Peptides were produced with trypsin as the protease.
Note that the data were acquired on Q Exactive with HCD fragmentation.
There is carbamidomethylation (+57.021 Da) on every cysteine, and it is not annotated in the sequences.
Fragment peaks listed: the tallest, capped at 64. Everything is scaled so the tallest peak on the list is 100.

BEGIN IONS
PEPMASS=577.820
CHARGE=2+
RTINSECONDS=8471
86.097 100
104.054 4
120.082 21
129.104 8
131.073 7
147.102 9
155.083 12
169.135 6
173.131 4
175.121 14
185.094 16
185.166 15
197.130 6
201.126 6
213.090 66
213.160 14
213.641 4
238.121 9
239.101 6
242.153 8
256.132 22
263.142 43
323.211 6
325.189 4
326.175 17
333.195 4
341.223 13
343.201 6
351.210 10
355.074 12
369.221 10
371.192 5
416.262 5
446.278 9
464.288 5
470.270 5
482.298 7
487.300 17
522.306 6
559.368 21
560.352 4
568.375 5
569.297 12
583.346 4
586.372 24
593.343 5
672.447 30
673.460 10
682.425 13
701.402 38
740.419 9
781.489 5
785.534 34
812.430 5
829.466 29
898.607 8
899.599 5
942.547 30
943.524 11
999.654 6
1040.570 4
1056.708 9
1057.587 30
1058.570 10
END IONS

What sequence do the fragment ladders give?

Precursor m/z 577.820 at 2+ works out to 1153.625 Da neutral mass.

From the C-terminus, the y series, with water plus one proton (19.018) as its origin:
y1 175.121: +156.103 = R
y3 416.262: +241.141 = possibly L/I + Q (order not shown)
y4 487.300: +71.038 = A
y5 586.372: +99.072 = V
y6 701.402: +115.030 = D
y7 829.466: +128.064 = Q
y8 942.547: +113.081 = L/I
y9 1057.587: +115.040 = D
Last y ion to whole peptide (MH+): 97.05 = P

The b-ion series, read from the N-terminus, with a start of 1.007 (one proton):
b2 213.090: +212.083 = possibly D + P (order not shown)
b3 326.175: +113.085 = L/I

From these steps alone: PDLQDVA[241.141 Da]R. Read L as L or I.

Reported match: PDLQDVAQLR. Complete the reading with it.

QL weighs 241.143, for the gap of 241.141.
The peptide's calculated mass is 1153.609 Da.

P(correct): 99%
Peak labels: 86.097 [imm. L/I], 213.090 [b2], 701.402 [y6], 1057.587 [y9], 942.547 [y8], 829.466 [y7], 586.372 [y5], 487.300 [y4], 326.175 [b3], 185.094 [a2], 175.121 [y1], 242.153 [internal LQ], 812.430 [y7-NH3], 416.262 [y3]